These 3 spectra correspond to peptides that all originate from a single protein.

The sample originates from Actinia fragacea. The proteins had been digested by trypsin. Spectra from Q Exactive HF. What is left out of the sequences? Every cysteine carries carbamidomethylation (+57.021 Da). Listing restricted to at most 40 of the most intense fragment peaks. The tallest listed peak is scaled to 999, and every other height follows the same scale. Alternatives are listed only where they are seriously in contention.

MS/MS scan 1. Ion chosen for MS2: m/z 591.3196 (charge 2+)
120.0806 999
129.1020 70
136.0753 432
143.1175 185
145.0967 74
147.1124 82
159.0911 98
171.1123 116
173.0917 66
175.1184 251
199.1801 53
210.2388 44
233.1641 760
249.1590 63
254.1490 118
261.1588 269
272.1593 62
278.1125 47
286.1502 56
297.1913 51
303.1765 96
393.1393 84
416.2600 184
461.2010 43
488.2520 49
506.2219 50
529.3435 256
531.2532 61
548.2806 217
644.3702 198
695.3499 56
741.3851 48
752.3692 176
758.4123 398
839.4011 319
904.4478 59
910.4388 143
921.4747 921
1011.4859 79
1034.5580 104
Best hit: FLYNDIIQR [0.99]
Labelled peaks:
imm(F): 120.0806
imm(Y): 136.0753
y1: 175.1184
a2: 233.1641
b2: 261.1588
YN internal: 278.1125
y2-NH3: 286.1502
y2: 303.1765
YND internal: 393.1393
y3: 416.2600
LYND internal: 506.2219
y4: 529.3435
y5: 644.3702
y6-NH3: 741.3851
y6: 758.4123
y7-NH3: 904.4478
y7: 921.4747
y8: 1034.5580

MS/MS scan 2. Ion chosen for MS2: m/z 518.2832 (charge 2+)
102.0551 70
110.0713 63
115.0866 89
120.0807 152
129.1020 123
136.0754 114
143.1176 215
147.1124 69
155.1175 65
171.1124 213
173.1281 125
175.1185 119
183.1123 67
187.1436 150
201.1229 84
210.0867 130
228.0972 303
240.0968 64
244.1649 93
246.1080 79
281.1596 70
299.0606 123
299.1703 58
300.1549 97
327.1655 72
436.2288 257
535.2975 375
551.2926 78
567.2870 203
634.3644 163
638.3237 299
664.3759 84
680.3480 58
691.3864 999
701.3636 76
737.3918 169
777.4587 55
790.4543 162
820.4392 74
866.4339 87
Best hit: GSTVGVVGFGR [0.99]
Labelled peaks:
imm(F): 120.0807
TV-CO internal: 173.1281
y1: 175.1185
TV-H2O internal: 183.1123
TV internal: 201.1229
b3-H2O: 228.0972
b3: 246.1080
b4-H2O: 327.1655
y4: 436.2288
y5: 535.2975
y6: 634.3644
y7: 691.3864
y8: 790.4543

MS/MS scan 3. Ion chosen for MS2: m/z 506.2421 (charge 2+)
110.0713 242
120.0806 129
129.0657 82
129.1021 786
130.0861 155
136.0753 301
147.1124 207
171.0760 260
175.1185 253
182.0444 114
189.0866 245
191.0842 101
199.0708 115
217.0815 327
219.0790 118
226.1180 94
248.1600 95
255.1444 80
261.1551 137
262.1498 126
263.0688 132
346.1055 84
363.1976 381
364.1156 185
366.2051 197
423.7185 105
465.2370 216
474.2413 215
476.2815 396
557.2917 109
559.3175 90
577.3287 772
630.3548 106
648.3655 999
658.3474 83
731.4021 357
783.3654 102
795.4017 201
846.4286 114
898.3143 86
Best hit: TDM[+15.9949]ATLTSR [0.99]
Labelled peaks:
y1: 175.1185
a2: 189.0866
M[+15.9949]A-CO internal: 191.0842
b2-H2O: 199.0708
b2: 217.0815
M[+15.9949]A internal: 219.0790
y2: 262.1498
DM[+15.9949] internal: 263.0688
b3-H2O: 346.1055
y3: 363.1976
b3: 364.1156
p-CH4SO++: 474.2413
y4: 476.2815
y5-H2O: 559.3175
y5: 577.3287
y6-H2O: 630.3548
y6: 648.3655
y7-CH4SO: 731.4021
y7: 795.4017
y8-CH4SO: 846.4286

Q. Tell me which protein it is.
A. Glyoxylate reductase/hydroxypyruvate reductase (LOC116287637, A0A6P8H3Z9, Actinia tenebrosa).

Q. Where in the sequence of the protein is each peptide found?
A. GSTVGVVGFGR (148-158), FLYNDIIQR (175-183), TDMATLTSR (298-306).

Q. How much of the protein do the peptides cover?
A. Out of 323 residues, 29; that is 9%.